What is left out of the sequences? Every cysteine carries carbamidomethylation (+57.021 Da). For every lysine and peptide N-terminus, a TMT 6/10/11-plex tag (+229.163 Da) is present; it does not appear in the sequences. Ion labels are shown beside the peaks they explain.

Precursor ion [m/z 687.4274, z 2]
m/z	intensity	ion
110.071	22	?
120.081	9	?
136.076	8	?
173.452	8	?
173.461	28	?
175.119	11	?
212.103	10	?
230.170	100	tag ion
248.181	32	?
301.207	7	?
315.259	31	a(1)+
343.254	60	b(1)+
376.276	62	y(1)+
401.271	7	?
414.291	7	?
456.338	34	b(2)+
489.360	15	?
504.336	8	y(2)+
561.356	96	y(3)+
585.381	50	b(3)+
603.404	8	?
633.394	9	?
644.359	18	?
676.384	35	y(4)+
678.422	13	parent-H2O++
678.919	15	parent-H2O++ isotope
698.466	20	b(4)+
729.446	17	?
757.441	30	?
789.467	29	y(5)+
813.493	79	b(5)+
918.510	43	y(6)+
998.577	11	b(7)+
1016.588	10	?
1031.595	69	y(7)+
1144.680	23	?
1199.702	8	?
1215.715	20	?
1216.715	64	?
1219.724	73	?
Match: IIEIDGQK - 99%
PTMs: only the fixed ones
Monoisotopic mass: 1372.8332 Da
Precursor mass error: +5.2 ppm
Share of listed intensity explained: 63%
Cleavages seen: 7 of 7
Protein: Beta-defensin 131A (DEFB131A, P59861)
Position in protein: 61-68
Order not fixed by the main ion series: none

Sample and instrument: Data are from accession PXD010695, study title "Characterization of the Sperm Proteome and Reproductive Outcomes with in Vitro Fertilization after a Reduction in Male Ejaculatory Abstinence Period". Species: Homo sapiens. Sample conditions: material: sperm from semen; clinical group: normal. Proteins were cut into peptides with trypsin. How were the spectra acquired? On Orbitrap Fusion, using HCD.